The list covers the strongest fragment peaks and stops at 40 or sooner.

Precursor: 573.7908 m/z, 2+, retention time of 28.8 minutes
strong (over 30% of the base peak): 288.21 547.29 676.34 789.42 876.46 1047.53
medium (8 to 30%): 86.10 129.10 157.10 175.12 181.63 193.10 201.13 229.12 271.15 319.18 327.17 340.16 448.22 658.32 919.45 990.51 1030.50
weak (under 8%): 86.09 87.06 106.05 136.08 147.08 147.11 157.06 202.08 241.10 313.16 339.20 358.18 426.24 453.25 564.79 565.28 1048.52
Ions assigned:
y6 676.34
y5 547.29
y10 1047.53
y8 876.46
y7 789.42
y3 319.18
y4 448.22
L/I immonium 86.10
int(SL) 201.13
y10-NH3 1030.50
b3 271.15
y9 990.51
b2 157.10
int(EV) 229.12
a2 129.10
b4-H2O 340.16
y1 175.12
b4 358.18
p-H2O(2+) 564.79
N immonium 87.06
int(NS) 202.08
b5-H2O 453.25
Proposed peptide: VGNSLEVEGSR [99%]
Modifications: none; Formula: C46H79N15O19; Theoretical neutral mass: 1145.5677 Da; Error: -0.5 ppm; Explained intensity: 74%; Source protein: Protein DJ-1 homolog A (DJ1A, Q9FPF0); Residues: 246-256; Organism: Arabidopsis thaliana; Cleavage: one end was not made by the enzyme

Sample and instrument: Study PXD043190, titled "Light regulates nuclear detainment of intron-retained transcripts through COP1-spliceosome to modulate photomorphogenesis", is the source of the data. Species: Arabidopsis thaliana. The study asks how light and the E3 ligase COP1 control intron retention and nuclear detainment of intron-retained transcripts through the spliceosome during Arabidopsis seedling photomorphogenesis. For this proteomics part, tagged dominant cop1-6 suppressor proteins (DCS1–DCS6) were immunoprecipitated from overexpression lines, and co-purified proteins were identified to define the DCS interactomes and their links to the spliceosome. The sample: genotype: DCS1 overexpression (YFP tag); treatment: immunoprecipitation bait DCS1 (YFP tag). Proteins were proteolysed with trypsin. Fragmentation was carried out by HCD, with Orbitrap Fusion as the instrument.